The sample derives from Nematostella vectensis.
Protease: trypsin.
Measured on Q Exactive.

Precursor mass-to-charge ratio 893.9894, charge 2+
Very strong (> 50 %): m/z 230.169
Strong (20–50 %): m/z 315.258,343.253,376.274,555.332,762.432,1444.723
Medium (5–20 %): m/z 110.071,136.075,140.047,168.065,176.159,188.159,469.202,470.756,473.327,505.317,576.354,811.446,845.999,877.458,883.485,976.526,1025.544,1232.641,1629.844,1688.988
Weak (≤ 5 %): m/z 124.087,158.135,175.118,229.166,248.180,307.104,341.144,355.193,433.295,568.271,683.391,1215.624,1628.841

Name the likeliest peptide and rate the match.
[+229.1629]-LPDQQVDWAEK[+229.1629] (99%)

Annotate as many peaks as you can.
230.17 is cleaved tag; 315.26 is a1; 341.14 is internal PDQ; 343.25 is b1; 376.27 is y1; 469.20 is internal PDQQ; 505.32 is y2; 555.33 is b3; 568.27 is internal PDQQV; 576.35 is y3; 683.39 is b4; 762.43 is y4; 811.45 is b5; 877.46 is y5; 976.53 is y6; 1025.54 is b7; 1215.62 is y8-NH3; 1232.64 is y8; 1444.72 is y10